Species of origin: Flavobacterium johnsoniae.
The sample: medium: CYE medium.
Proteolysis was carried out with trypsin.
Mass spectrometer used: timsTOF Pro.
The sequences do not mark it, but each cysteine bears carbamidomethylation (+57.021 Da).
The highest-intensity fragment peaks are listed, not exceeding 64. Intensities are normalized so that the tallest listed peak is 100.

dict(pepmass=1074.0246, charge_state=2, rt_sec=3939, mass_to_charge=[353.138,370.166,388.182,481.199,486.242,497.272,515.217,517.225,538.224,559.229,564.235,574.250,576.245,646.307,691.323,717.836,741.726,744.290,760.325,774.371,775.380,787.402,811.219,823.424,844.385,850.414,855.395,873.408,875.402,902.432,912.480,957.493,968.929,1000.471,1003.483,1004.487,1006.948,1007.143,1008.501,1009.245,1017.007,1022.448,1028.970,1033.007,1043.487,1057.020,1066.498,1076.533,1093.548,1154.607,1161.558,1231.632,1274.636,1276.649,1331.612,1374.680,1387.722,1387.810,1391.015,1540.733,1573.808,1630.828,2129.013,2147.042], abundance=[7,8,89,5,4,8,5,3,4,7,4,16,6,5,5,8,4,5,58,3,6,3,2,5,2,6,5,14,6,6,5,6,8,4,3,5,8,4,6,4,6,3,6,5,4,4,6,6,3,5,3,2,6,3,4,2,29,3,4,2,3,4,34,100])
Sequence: DGKPVNYQTGTIIWGEPGTN (99%)
Mods: none; Theoretical neutral mass: 2146.0331 Da; Mass error: +0.7 ppm; Precursor neutral mass: 2146.035 Da; Order not shown by the fragments: D1-V5, N6-Y7, G10-T11, P17-N20
Peak identities:
- y4, 388.182
- y5, 517.225
- y6, 574.250
- y7, 760.325
- y8, 873.408
- b5, 497.272
- b7, 774.371
- b8, 902.432
- b9, 1003.483
- b11, 1161.558
- b12, 1274.636
- b13, 1387.722
- b14, 1573.808
- b14(2+), 787.402
- b15, 1630.828
- y8-18, 855.395
- b10-17, 1043.487
- parent, 2147.042